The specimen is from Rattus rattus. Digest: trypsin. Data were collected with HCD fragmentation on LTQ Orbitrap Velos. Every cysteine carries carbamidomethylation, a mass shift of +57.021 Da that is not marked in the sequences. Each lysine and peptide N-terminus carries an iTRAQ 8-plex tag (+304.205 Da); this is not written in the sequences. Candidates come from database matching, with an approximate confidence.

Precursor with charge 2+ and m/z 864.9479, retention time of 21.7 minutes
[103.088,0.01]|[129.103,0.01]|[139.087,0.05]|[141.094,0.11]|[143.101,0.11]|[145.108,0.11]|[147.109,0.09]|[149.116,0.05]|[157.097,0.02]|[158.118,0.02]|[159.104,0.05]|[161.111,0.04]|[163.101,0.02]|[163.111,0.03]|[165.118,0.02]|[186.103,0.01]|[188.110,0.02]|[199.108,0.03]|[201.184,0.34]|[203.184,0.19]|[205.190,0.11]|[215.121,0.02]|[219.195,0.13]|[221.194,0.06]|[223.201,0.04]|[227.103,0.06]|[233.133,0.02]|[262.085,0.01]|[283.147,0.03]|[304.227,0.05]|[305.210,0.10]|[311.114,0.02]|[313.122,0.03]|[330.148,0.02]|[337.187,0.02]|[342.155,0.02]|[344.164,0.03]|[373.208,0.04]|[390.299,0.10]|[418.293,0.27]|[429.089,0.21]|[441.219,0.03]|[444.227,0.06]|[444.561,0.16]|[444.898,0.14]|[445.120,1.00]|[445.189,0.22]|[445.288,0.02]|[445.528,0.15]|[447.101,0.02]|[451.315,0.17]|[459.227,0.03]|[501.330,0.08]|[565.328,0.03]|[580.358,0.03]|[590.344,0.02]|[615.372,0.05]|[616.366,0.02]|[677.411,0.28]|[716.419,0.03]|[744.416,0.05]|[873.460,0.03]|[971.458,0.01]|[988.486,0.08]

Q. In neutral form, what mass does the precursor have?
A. By the relation M = (m/z − 1.00728) × 2, M is 1727.881 Da.

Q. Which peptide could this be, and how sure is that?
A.
1. IM[Oxidation]NEEDPEK - firm, 99%

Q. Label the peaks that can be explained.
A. 677.41 y3; 418.29 b1; 451.32 y1; 390.30 a1; 305.21 intact tag; 501.33 b2-CH4SO; 988.49 b6-CH4SO; 615.37 b3-CH4SO; 744.42 b4-CH4SO; 565.33 b2; 873.46 b5-CH4SO; 580.36 y2; 616.37 b3-CH4SO M+1

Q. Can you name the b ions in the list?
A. b1 and b2.